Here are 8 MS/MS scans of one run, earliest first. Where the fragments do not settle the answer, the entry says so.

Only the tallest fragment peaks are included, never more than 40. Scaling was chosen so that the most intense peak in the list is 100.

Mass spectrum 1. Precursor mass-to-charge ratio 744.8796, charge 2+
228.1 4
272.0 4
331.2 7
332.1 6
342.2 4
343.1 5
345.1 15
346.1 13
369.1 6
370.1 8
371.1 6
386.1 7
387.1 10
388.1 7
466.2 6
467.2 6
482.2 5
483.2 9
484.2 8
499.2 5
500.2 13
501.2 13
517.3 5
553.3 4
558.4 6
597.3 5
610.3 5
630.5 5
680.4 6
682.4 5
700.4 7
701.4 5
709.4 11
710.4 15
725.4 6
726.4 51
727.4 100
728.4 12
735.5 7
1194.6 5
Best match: KVIAHVDDGSGDFK isolated at M+1 (confidence 75%)
Assignments: 228.1 b_2 | 466.2 y_4 | 553.3 y_5 | 610.3 y_6 | 630.5 b_6-H2O | 680.4 y_13(2+) | 725.4 y_7 | 1194.6 b_12

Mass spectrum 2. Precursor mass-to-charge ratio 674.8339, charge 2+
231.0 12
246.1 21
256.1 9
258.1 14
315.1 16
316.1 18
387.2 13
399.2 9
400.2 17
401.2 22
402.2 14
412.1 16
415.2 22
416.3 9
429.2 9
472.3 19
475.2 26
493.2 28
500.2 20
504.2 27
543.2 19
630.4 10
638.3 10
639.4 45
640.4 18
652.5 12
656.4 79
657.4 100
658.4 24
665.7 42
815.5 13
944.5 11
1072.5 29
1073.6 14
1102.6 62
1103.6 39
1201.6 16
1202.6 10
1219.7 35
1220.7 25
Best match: KFGAEYAYGDVK isolated at M+1 (confidence 99%)
Assignments: 246.1 y_2 | 316.1 b_3-NH3 | 387.2 b_4-NH3 | 401.2 y_4-NH3 | 652.5 y_6 | 665.7 p-H2O(2+) | 815.5 y_7 | 944.5 y_8 | 1072.5 y_10 | 1073.6 y_10 iso1 | 1102.6 b_10 | 1103.6 b_10 iso1 | 1201.6 b_11 | 1219.7 y_11 | 1220.7 y_11 iso1

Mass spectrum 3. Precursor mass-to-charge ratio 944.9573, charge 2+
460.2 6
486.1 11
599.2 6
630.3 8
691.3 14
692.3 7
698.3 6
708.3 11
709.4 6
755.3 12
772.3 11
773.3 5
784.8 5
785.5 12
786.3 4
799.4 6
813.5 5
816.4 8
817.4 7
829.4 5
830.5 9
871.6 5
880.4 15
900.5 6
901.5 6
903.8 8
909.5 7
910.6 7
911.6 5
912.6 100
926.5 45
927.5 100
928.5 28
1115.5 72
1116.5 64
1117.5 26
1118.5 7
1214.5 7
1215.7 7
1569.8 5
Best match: GNM[+15.9949]PSGLVPPEKADEMAK isolated at M+2 (confidence 60%)
Assignments: 460.2 y_4-H2O | 486.1 b_5-NH3 | 755.3 b_8-NH3 | 772.3 b_8 | 773.3 b_8 iso1 | 784.8 y_15(2+) | 1115.5 y_10 | 1116.5 y_10 iso1 | 1214.5 y_11 | 1215.7 y_11 iso1

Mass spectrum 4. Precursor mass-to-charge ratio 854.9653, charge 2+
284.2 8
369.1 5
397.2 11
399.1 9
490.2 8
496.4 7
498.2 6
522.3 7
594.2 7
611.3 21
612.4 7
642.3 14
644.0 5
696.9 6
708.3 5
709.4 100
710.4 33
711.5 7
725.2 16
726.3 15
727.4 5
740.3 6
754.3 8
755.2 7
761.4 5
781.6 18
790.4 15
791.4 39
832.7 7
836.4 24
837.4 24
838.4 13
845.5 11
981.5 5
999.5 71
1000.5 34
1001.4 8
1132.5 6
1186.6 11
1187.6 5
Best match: LNRIPDPHGADVYIK isolated at M+1 (confidence 85%)
Assignments: 522.3 y_4 | 594.2 b_5 | 708.3 y_6 | 709.4 b_6 | 710.4 b_6 iso1 | 781.6 b_14(2+) | 845.5 p-H2O(2+) | 981.5 y_9-H2O | 999.5 y_9 | 1186.6 b_11 | 1187.6 b_11 iso1

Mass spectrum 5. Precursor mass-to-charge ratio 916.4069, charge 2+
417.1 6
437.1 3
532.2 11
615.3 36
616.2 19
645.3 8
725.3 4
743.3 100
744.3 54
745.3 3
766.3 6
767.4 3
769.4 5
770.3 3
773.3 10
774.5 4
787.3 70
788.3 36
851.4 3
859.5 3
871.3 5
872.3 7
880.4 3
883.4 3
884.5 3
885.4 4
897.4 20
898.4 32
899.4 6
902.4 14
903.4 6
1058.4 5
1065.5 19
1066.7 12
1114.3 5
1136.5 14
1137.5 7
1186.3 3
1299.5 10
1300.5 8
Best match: LC[+57.0215]EEYAYEQIDNQR isolated at M+1 (confidence 99%)
Assignments: 417.1 y_3 | 532.2 b_4 or y_4 | 645.3 y_5 | 766.3 b_6 | 767.4 b_6 iso1 | 773.3 y_6 | 774.5 y_6 iso1 | 859.5 y_13(2+) | 884.5 y_7-H2O | 885.4 y_7-NH3 | 902.4 y_7 | 903.4 y_7 iso1 | 1058.4 b_8 | 1065.5 y_8 | 1066.7 y_8 iso1 | 1136.5 y_9 | 1137.5 y_9 iso1 | 1186.3 b_9 | 1299.5 y_10 or b_10

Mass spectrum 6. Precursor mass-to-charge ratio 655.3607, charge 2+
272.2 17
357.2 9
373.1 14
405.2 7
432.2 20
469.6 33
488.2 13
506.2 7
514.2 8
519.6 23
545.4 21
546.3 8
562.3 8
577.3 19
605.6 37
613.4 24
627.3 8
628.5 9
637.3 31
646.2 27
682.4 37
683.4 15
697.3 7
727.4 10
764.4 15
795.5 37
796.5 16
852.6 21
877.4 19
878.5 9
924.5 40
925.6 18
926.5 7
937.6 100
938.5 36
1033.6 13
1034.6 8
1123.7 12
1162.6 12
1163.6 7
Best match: VGDIELHIGVEK isolated at M+1 (confidence 99%)
Assignments: 272.2 b_3 | 357.2 a_4 or y_3-H2O | 432.2 y_4 | 514.2 b_5 | 519.6 y_9(2+) | 545.4 y_5 | 546.3 y_5 iso1 | 605.6 y_11(2+) | 627.3 b_6 | 646.2 p-H2O(2+) | 682.4 y_6 | 683.4 y_6 iso1 | 764.4 b_7 | 795.5 y_7 | 796.5 y_7 iso1 | 877.4 b_8 | 878.5 b_8 iso1 | 924.5 y_8 | 925.6 y_8 iso1 | 1033.6 b_10 | 1034.6 b_10 iso1 | 1162.6 b_11 | 1163.6 b_11 iso1

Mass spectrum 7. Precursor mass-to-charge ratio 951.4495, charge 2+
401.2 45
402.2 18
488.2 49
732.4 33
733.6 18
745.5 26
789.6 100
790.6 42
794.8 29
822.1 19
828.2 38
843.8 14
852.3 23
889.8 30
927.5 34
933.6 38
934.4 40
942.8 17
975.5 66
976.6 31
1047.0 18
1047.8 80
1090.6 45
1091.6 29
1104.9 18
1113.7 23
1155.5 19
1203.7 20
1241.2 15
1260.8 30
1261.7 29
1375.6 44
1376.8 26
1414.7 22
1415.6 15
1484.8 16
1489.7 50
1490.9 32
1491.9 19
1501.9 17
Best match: VVDVNN[+0.9840]GLDGEGPFSPER (confidence 95%)
Assignments: 401.2 y_3 | 488.2 y_4 or y_9(2+) | 732.4 y_6 | 733.6 y_6 iso1 | 745.5 y_14(2+) | 789.6 y_7 | 790.6 y_7 iso1 | 794.8 y_15(2+) | 852.3 y_16(2+) | 927.5 b_9 | 942.8 p-H2O(2+) | 975.5 y_9 | 976.6 y_9 iso1 | 1090.6 y_10 | 1091.6 y_10 iso1 | 1113.7 b_11 | 1203.7 y_11 | 1260.8 y_12 | 1261.7 y_12 iso1 | 1375.6 y_13 | 1376.8 y_13 iso1 | 1414.7 b_14 | 1415.6 b_14 iso1 | 1484.8 b_15-NH3 | 1489.7 y_14

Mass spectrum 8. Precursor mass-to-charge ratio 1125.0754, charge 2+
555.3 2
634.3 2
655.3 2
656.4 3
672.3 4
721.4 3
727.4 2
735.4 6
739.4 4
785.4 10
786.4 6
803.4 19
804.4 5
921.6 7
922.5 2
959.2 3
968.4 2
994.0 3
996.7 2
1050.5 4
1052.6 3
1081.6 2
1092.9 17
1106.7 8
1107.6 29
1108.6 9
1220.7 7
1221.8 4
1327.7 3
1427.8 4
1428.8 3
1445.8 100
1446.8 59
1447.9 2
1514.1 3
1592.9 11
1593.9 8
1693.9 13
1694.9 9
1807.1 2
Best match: AIEQITM[+15.9949]PQLGESVTEGTISK isolated at M+1 (confidence 99%)
Assignments: 555.3 b_5 | 634.3 y_6 | 656.4 b_6 | 735.4 y_7 | 785.4 b_7-H2O | 803.4 b_7 | 804.4 b_7 iso1 | 921.6 y_9 | 922.5 y_9 iso1 | 959.2 y_18-H2O(2+) | 1050.5 y_10 | 1107.6 y_11 | 1108.6 y_11 iso1 | 1220.7 y_12 | 1221.8 y_12 iso1 | 1327.7 b_12 | 1427.8 y_14-H2O | 1445.8 y_14 | 1446.8 y_14 iso1 | 1592.9 y_15 | 1593.9 y_15 iso1 | 1693.9 y_16 | 1694.9 y_16 iso1 | 1807.1 y_17

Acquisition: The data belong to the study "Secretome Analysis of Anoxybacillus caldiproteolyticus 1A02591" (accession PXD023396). The sample derives from Thermaerobacillus caldiproteolyticus. Culture supernatant after 12 h at 55°C in casein medium; proteins precipitated with TCA/acetone, denatured in guanidine-HCl, reduced, alkylated, trypsin digested, ZipTip C18 desalted; LC-MS/MS on LTQ Orbitrap Elite. Sample details: strain: 1A02591; material: culture supernatant (secretome); medium: casein medium (0.3% casein, 0.2% yeast extract, artificial seawater, pH 7.5); time: 12 h growth at 55°C; extract: TCA/acetone precipitated proteins, trypsin digest; genome: JAEILW000000000. The proteins underwent trypsin digestion. Spectra were acquired by CID fragmentation; the instrument was LTQ Orbitrap Elite. MS2 resolution: low (0.5 m/z tolerance).